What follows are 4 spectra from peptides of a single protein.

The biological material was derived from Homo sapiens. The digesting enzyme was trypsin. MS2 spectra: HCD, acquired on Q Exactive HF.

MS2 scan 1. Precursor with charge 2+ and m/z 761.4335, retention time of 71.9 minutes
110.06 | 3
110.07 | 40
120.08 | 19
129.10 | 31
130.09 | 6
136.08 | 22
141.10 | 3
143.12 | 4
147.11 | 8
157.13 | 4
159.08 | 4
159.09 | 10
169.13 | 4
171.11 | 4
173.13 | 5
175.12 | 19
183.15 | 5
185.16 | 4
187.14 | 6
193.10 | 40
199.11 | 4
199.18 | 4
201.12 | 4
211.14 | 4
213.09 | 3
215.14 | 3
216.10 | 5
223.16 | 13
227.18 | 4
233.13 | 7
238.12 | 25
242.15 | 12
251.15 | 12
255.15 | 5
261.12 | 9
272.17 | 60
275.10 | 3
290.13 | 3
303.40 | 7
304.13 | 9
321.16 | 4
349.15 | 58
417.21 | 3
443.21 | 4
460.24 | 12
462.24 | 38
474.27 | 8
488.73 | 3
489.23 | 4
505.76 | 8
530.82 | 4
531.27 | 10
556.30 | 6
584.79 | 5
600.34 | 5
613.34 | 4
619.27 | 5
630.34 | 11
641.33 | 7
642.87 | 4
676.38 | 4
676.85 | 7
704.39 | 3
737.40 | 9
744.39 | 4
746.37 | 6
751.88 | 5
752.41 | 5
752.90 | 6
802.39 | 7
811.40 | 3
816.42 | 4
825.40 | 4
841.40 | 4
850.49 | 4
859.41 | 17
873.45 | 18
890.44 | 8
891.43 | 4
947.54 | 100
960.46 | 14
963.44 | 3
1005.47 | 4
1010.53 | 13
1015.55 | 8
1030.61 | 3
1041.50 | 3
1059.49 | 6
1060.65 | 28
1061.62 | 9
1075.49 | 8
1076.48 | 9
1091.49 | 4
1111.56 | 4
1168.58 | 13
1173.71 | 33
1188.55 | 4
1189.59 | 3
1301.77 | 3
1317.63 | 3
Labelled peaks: 947.54 = y8 | 272.17 = y2 | 349.15 = b2 | 193.10 = a1 | 110.07 = imm H | 462.24 = b3 | 1173.71 = y10 | 136.08 = imm Y | 175.12 = y1 | 223.16 = internal-LH-CO | 251.15 = internal-LH | 242.15 = internal-QI | 737.40 = y6 | 474.27 = y8 2+ | 600.34 = y5 | 183.15 = internal-LP-CO | 255.15 = y2-NH3 | 216.10 = internal-SQ | 211.14 = internal-LP | 321.16 = a2 | 642.87 = y11-NH3 2+ | 199.18 = internal-IL-CO | 676.38 = internal-PLHSQI | 850.49 = y7 | 530.82 = y9 2+ | 227.18 = internal-IL | 1301.77 = y11
Likeliest peptide: [Carbamidomethyl]-YQILPLHSQIPR
Match probability: 90%

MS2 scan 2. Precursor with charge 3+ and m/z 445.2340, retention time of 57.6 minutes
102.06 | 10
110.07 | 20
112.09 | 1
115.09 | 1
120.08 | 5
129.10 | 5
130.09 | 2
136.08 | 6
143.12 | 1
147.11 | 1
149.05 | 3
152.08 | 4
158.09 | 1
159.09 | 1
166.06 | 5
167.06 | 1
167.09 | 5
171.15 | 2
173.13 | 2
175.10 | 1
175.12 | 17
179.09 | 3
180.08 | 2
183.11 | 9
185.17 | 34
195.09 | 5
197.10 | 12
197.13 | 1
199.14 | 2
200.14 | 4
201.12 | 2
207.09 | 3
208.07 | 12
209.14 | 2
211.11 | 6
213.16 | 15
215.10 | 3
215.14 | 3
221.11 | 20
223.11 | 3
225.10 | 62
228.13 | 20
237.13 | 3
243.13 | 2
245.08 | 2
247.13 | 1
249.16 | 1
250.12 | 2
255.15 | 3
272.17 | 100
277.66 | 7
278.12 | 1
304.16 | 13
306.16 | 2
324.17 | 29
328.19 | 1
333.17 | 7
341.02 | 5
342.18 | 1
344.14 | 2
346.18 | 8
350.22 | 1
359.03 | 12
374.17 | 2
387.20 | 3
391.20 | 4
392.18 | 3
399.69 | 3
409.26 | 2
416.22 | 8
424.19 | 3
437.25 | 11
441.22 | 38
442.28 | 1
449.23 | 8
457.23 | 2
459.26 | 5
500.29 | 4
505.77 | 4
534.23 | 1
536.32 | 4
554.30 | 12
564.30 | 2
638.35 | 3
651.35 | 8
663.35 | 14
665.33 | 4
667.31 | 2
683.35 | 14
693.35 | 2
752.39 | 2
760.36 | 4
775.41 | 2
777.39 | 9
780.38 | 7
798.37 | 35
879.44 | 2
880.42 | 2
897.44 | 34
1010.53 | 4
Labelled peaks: 225.10 = b2 | 441.22 = y3 | 798.37 = y6 | 897.44 = y7 | 185.17 = internal-VI-CO | 324.17 = b3 | 110.07 = imm H | 221.11 = y3 2+ | 175.12 = y1 | 213.16 = internal-VI | 683.35 = y5 | 304.16 = y2 | 554.30 = y4 | 197.10 = a2 | 437.25 = b4 | 102.06 = imm E | 416.22 = y10 3+ | 449.23 = y7 2+ | 651.35 = b6 | 333.17 = y5-H2O 2+ | 277.66 = y4 2+ | 505.77 = y8 2+ | 1010.53 = y8 | 536.32 = b5 | 665.33 = y5-H2O | 207.09 = b2-H2O | 424.19 = y3-NH3 | 237.13 = internal-HV | 399.69 = y6 2+ | 215.10 = internal-VD | 215.14 = internal-EI-CO | 209.14 = internal-HV-CO | 306.16 = b3-H2O | 879.44 = y7-H2O | 245.08 = internal-DE | 880.42 = y7-NH3 | 457.23 = internal-IVDE | 409.26 = a4 | 344.14 = internal-VDE | 243.13 = internal-EI | 342.18 = y5 2+ | 112.09 = imm R-NH3 | 328.19 = internal-IVD | 350.22 = internal-HVI | 158.09 = y1-NH3
Likeliest peptide: SHVIVDEIHER
Match probability: 99%

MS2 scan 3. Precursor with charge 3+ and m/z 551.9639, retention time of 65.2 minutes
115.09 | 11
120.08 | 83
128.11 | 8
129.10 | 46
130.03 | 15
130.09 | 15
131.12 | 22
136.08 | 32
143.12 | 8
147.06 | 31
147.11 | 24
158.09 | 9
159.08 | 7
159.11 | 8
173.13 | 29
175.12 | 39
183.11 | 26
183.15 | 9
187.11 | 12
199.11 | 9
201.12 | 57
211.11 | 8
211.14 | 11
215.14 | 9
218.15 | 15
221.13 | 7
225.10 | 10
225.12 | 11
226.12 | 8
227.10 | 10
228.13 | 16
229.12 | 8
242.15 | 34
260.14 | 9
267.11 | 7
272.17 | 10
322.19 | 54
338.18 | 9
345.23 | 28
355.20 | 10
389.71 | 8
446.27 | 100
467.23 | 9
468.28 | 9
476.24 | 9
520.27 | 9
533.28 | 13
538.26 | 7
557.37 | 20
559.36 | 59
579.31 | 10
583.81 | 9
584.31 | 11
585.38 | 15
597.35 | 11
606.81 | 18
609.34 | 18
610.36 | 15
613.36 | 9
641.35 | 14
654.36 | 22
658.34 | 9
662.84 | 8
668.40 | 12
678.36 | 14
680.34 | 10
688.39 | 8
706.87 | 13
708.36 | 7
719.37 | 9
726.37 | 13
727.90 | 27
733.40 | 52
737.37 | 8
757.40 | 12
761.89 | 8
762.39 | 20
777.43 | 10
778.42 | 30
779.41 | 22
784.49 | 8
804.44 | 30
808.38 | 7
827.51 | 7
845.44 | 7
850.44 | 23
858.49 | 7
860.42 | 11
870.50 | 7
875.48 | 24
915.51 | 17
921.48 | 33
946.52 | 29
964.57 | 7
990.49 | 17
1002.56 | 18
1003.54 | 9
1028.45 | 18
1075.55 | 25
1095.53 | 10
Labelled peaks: 446.27 = y4 | 559.36 = y5 | 733.40 = y6 | 175.12 = y1 | 242.15 = b2 | 921.48 = b9 | 804.44 = y7 | 946.52 = y9 | 345.23 = y3 | 1075.55 = y10 | 875.48 = y8 | 850.44 = b8 | 779.41 = b7 | 762.39 = b7-NH3 | 606.81 = y11 2+ | 706.87 = y13 2+ | 225.12 = b2-NH3 | 1095.53 = b10 | 158.09 = y1-NH3 | 338.18 = internal-ISH | 467.23 = internal-ISHE | 761.89 = y14-H2O 2+ | 708.36 = b6
Likeliest peptide: LQISHEAAAC[Propionamide]ITGLR
Match probability: 90%

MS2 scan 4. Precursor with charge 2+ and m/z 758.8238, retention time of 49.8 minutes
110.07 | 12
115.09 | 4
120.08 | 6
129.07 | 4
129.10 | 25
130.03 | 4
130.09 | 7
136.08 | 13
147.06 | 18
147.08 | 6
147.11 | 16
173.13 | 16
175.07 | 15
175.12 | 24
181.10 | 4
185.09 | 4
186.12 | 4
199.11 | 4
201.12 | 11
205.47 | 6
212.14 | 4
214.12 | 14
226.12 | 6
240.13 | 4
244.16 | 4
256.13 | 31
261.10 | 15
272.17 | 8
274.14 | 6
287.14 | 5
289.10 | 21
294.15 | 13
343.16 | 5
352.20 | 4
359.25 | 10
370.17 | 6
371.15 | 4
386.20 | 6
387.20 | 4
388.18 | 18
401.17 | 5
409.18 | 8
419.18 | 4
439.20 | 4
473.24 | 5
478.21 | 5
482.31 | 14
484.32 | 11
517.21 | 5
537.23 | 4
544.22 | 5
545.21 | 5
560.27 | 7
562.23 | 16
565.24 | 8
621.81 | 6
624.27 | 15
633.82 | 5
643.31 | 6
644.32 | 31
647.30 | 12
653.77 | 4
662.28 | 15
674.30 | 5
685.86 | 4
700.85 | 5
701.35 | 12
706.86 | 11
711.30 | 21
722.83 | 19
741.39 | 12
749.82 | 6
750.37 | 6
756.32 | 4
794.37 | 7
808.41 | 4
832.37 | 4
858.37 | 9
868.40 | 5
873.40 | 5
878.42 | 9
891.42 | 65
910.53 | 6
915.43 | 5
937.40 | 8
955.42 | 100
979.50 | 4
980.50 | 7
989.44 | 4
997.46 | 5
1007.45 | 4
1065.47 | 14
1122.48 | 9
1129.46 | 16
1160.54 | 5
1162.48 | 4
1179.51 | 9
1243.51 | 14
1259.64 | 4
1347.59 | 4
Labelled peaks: 955.42 = y8 | 891.42 = y8-CH4SO | 256.13 = b3-H2O | 129.10 = y1-H2O | 711.30 = y6 | 388.18 = b4 | 562.23 = b5 | 1129.46 = y9 | 147.11 = y1 | 624.27 = y5 | 662.28 = internal-PFSSQD | 175.07 = b2 | 1243.51 = y10 | 1065.47 = y9-CH4SO | 294.15 = y2 | 647.30 = y6-CH4SO | 858.37 = y7 | 1179.51 = y10-CH4SO | 937.40 = y8-H2O | 565.24 = y9 2+ | 409.18 = y3 | 130.09 = y1-NH3 | 560.27 = y5-CH4SO | 794.37 = y7-CH4SO | 147.08 = a2 | 120.08 = imm F | 274.14 = b3 | 749.82 = precursor-H2O 2+ | 370.17 = b4-H2O | 478.21 = y8 2+ | 544.22 = b5-H2O | 545.21 = b5-NH3 | 419.18 = internal-C[Propionamide]PF | 371.15 = b4-NH3 | 537.23 = y4
Likeliest peptide: SSVNC[Propionamide]PFSSQDM[Oxidation]K
Match probability: 90%

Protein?
ATP-dependent RNA helicase A (DHX9, Q08211).

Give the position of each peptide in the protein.
SHVIVDEIHER (506-516), YQILPLHSQIPR (681-692), SSVNCPFSSQDMK (1025-1037), LQISHEAAACITGLR (1090-1104).

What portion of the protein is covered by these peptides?
In residues: 51 of 1270, or 4%.